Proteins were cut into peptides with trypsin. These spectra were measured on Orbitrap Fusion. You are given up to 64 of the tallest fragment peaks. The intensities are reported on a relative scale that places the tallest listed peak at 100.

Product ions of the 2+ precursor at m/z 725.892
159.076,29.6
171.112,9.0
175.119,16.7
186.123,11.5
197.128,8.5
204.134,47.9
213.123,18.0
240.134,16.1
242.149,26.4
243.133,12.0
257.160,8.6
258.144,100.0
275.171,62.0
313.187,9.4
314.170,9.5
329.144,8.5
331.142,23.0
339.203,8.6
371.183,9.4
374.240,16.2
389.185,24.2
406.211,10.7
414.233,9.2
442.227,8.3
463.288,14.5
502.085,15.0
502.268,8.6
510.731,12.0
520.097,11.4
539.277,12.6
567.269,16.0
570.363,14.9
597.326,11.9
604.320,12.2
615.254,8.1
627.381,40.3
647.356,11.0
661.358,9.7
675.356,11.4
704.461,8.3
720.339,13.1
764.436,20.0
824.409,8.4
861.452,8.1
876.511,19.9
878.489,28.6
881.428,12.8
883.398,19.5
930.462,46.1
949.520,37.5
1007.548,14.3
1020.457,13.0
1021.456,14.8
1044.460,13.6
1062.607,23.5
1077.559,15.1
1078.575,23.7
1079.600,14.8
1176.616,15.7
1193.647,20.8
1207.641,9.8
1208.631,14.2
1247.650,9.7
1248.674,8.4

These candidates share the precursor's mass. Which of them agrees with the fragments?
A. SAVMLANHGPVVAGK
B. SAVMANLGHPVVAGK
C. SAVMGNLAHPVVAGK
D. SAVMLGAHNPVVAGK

A, peptide SAVMLANHGPVVAGK.

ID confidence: very high, 99%
Annotated peaks: 159.076: b2; 171.112: int(AV); 186.123: y2-H2O; 197.128: int(PV); 204.134: y2; 240.134: b3-H2O; 257.160: y3-H2O; 258.144: b3; 275.171: y3; 374.240: y4; 389.185: b4; 502.268: b5; 539.277: b11 2+; 570.363: y6; 597.326: y12 2+; 627.381: y7; 764.436: y8; 824.409: b8; 861.452: y9-NH3; 878.489: y9; 881.428: b9; 949.520: y10; 1062.607: y11; 1077.559: b11; 1176.616: b12; 1193.647: y12; 1247.650: b13
Likely interfering peptide: GAIEAMGDKITSKK (2+), giving 242.149: b3; 442.227: b5; 463.288: y4; 704.461: y6; 876.511: y8; 1007.548: y9; 1207.641: y11